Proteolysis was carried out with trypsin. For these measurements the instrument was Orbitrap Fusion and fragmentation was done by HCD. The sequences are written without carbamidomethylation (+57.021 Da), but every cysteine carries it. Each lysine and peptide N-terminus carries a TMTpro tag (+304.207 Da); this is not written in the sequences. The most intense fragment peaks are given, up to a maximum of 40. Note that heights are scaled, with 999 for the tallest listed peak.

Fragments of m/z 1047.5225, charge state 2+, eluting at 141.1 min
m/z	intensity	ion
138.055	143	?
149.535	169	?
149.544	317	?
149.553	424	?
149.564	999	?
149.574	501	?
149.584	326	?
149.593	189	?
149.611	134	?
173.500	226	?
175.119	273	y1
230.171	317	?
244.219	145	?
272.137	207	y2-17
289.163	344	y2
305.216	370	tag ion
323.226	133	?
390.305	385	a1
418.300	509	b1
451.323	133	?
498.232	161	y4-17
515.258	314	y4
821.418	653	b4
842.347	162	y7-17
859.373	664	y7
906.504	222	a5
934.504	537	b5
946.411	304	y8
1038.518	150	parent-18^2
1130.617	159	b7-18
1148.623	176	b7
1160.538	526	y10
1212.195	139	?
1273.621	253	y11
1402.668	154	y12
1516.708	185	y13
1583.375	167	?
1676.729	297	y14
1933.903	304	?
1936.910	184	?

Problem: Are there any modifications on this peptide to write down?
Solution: Nope.

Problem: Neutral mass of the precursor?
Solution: (m/z − 1.00728) × 2 = 2093.030 Da.

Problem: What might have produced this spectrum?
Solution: ICNEILTSPCSPENR
Assignment confidence: very strong, 99%
Alternative assignments: n/a

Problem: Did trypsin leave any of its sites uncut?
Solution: None present.

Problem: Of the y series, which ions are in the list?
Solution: y1, y2, y4, y7, y8, y10, y11, y12, y13 and y14.

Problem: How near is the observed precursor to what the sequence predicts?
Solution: The theoretical value, m/z 1047.5176, yields a relative error of +4.7 ppm.

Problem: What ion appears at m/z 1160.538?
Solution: m/z 1160.538 is identified as y10, representing the last 10 residues (LTSPCSPENR), charge 1+.